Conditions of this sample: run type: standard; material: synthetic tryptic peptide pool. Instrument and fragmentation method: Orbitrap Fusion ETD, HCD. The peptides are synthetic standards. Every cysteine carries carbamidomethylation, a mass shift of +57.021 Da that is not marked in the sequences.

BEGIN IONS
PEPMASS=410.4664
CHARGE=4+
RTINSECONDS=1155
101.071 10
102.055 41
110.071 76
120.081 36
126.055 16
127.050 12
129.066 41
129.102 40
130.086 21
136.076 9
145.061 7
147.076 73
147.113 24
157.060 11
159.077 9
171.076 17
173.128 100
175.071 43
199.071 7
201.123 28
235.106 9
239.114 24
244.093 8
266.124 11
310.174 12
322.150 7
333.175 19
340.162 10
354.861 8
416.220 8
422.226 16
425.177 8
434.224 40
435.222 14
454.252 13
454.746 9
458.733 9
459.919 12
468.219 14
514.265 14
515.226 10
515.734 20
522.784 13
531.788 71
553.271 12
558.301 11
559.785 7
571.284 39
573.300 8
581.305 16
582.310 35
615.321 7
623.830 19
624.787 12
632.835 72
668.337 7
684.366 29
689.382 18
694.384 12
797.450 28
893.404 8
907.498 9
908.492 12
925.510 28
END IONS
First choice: SSSLTTHQIIHTGEK (near certain)
PTMs: none
Calculated mass: 1637.8373 Da
Mass error: -0.5 ppm
Share of listed intensity explained: 78%
Backbone bonds with an ion: 12 of 14
Observed mass: 1637.836 Da
Residues whose order the peaks leave open: G13-E14
Fragment ions: y1 at 147.113, y3 at 333.175, y4 at 434.224, y5 at 571.284, y6 at 684.366, y7 at 797.450, y8 at 925.510, y9++ at 531.788, y9+++ at 354.861, y10++ at 582.310, y11++ at 632.835, y11+++ at 422.226, y12++ at 689.382, y12+++ at 459.919, b2 at 175.071, y1-H2O at 129.102, y1-NH3 at 130.086, y4-H2O at 416.220, y5-H2O at 553.271, y8-H2O at 907.498, y8-H2O++ at 454.252, y8-NH3++ at 454.746, y9-H2O++ at 522.784, y10-H2O++ at 573.300, y11-H2O++ at 623.830, b2-H2O at 157.060, b3-H2O at 244.093, a2 at 147.076, int(TG) at 159.077, int(SL-CO) at 173.128, int(SL) at 201.123, int(TH) at 239.114, int(HQ) at 266.124, int(TTH-H2O) at 322.150, int(TTH) at 340.162, int(HTGE) at 425.177, int(TTHQ) at 468.219, immonium Q at 101.071, immonium E at 102.055, immonium H at 110.071, y4 isotope at 435.222